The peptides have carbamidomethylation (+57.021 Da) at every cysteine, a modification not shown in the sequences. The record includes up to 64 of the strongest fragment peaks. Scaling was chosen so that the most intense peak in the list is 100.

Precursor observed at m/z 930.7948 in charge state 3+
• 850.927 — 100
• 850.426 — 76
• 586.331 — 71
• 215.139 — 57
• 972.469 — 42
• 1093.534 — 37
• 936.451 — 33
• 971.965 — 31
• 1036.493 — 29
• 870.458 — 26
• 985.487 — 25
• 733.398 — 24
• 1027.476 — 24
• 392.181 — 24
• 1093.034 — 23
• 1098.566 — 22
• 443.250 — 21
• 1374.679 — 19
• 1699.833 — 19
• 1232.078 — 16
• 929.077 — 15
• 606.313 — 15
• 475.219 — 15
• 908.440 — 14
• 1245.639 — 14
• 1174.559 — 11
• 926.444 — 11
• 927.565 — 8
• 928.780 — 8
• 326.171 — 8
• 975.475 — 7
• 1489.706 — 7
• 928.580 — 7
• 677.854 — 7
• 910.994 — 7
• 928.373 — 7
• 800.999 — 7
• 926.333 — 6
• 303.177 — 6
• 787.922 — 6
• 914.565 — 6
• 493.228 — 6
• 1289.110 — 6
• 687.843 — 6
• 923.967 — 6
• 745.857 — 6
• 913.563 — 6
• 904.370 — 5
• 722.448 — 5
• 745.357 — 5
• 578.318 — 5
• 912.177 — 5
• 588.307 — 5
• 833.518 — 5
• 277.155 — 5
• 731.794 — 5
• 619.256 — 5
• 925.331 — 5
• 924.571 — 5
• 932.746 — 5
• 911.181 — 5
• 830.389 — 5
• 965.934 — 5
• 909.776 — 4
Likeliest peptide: TLLDYLEAGDPLDEFLDHFPSVQR, 99%
Share of listed intensity explained: 79%
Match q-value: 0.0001
Taxon: Synechocystis sp.
Neutral mass: 2789.363 Da
Labelled peaks:
303.177  y2
586.331  y5
733.398  y6
870.458  y7
985.487  y8
1098.566  y9
1245.639  y10
1374.679  y11
687.843  y11(2+)
1489.706  y12
745.357  y12(2+)
1699.833  y14
850.426  y14(2+)
936.451  y16(2+)
971.965  y17(2+)
1036.493  y18(2+)
1093.034  y19(2+)
1174.559  y20(2+)
1232.078  y21(2+)
215.139  b2
443.250  b4
606.313  b5
1027.476  y18-H2O(2+)
588.307  b5-H2O
578.318  a5
277.155  internal YL
326.171  internal DPL
392.181  internal LDY
745.857  y12(2+)+i
850.927  y14(2+)+i
972.469  y17(2+)+i
1093.534  y19(2+)+i

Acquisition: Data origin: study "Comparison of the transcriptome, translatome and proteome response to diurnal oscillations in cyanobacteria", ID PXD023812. This sample is of Synechocystis sp. PCC 6803 substr. GT-I origin. The sample: strain: PCC 6803 substrain GT-I; material: cells; medium: BG-11; setting: turbidostat photobioreactor, artificial day-night light regime, 7% CO2. Peptides were produced with trypsin as the protease. Run on Q Exactive HF, fragmented with HCD.